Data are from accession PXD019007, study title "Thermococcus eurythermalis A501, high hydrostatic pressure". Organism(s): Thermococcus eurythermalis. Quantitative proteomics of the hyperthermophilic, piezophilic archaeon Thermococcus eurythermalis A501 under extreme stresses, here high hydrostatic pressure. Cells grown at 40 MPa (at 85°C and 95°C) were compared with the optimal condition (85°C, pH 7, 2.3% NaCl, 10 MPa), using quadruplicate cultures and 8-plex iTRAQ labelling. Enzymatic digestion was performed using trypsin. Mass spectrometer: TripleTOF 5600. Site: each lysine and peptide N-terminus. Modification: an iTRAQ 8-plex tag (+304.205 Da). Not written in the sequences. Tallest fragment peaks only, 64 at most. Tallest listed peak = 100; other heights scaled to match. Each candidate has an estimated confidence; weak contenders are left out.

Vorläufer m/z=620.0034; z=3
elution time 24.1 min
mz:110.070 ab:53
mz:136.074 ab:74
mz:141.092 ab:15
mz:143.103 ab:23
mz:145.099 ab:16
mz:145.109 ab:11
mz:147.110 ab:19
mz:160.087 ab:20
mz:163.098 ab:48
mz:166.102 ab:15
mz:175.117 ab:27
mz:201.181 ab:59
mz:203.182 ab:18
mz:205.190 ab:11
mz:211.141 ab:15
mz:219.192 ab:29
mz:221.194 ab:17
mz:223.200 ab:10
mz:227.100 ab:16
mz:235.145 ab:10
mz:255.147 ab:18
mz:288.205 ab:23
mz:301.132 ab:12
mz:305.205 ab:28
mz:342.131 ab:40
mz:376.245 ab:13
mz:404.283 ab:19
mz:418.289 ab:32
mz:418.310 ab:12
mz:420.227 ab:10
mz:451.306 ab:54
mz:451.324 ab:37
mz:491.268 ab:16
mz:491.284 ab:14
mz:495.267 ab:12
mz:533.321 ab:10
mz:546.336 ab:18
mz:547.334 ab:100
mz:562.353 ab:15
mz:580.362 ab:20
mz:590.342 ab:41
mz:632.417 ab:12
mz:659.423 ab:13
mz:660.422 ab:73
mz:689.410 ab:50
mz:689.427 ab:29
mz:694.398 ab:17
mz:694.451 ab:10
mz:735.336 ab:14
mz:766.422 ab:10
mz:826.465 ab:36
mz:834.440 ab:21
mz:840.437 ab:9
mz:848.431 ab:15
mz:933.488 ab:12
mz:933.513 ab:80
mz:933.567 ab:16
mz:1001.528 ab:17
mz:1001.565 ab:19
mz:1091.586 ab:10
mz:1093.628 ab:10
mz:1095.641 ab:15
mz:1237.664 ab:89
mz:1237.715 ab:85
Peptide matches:
- IELPEDYNEK (prob. 99%)
Mods: only the fixed ones
Monoisotopic mass: 1856.9981 Da
Intensity explained: 24%
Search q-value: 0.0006
Protein match: Isoleucine--tRNA ligase (ileS, A0A097QSS4)
Position in protein: 504-513
Organism: Thermococcus eurythermalis
Stretches of unproven order: P4-D6
Peaks accounted for:
547.334 → b2+
136.074 → imm Y
660.422 → b3+
451.324 → y1+
418.289 → b1+
580.362 → y2+
694.398 → y3+
1001.528 → b6+
562.353 → y2-H2O+
632.417 → a3+
420.227 → y4-H2O++
840.437 → y4-NH3+